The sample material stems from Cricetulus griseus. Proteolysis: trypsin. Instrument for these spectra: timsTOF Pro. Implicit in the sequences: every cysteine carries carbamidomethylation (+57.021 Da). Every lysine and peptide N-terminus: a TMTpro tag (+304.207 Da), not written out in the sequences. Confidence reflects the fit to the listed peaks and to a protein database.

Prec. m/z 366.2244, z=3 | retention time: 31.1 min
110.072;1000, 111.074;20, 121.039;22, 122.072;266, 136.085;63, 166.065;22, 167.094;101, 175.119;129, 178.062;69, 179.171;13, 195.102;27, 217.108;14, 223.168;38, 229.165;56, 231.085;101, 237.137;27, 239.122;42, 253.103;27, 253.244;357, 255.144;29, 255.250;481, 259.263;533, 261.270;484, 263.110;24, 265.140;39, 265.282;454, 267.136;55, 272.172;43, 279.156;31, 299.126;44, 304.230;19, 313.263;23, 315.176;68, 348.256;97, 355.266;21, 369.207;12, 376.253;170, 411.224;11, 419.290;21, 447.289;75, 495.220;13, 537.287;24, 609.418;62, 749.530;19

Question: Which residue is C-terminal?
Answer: The residue is arginine (R).

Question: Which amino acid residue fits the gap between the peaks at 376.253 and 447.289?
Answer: Here the gap is 71.036, a match for alanine (A) with its residue mass of 71.037.

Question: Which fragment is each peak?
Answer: 110.072 = immonium H | 111.074 = immonium H 13C | 175.119 = y1 | 255.144 = y2-NH3 | 272.172 = y2 | 348.256 = a1 | 376.253 = b1 | 419.290 = a2 | 447.289 = b2 | 537.287 = y5

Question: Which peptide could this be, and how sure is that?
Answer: AALAGHPR [confident]

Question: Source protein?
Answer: Platelet-activating factor acetylhydrolase IB subunit alpha1 (Pafah1b3, A0A9J7GHW1), residues 206 to 213; the same sequence is also encoded elsewhere (other genes: 2).